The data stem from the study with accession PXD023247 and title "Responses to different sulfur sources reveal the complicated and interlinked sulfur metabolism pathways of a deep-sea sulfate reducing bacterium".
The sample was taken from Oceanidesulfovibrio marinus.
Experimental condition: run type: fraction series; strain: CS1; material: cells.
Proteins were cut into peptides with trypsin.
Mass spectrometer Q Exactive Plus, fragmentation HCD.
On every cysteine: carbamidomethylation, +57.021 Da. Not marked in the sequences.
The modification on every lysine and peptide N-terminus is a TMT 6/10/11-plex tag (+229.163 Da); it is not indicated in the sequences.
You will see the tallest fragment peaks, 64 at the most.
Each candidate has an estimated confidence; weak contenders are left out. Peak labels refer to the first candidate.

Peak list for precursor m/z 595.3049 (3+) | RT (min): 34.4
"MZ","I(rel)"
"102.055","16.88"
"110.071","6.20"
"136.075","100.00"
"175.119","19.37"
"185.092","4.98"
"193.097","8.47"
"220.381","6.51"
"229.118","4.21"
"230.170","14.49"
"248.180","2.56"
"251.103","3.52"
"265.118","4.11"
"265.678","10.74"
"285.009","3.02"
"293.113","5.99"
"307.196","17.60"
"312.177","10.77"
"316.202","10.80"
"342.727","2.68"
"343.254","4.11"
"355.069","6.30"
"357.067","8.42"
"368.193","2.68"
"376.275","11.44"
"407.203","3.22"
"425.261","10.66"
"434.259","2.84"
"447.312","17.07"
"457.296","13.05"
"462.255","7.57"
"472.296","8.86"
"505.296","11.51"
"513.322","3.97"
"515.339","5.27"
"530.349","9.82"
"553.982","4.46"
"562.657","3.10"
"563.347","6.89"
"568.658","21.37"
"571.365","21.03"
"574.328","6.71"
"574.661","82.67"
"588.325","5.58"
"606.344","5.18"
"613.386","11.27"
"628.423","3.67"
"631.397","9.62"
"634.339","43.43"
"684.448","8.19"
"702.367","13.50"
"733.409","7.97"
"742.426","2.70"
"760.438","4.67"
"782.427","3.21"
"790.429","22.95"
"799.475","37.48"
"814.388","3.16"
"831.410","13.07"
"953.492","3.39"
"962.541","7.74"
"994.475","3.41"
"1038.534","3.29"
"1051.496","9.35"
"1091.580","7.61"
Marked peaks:
y1	175.119
y2	312.177
y3	425.261
y4	588.325
y5	702.367
y6	831.410
y7	994.475
y8	1051.496
b2	434.259
b3	505.296
b4	634.339
b5	733.409
b6	790.429
b7	953.492
y6-NH3	814.388
y6-H2O^2	407.203
a4	606.344
Imm-E	102.055
Imm-H	110.071
Imm-Y	136.075
cleaved tag	230.170
Likeliest peptide: FGAEVGYENYLHR - high
Molecular formula: C79[13C]4H119N20[15N]O23
Calculated mass: 1782.8892 Da
Bond coverage: 11 of 12
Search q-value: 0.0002
Taxon: Oceanidesulfovibrio marinus
Residues the ladder does not order: F1-G2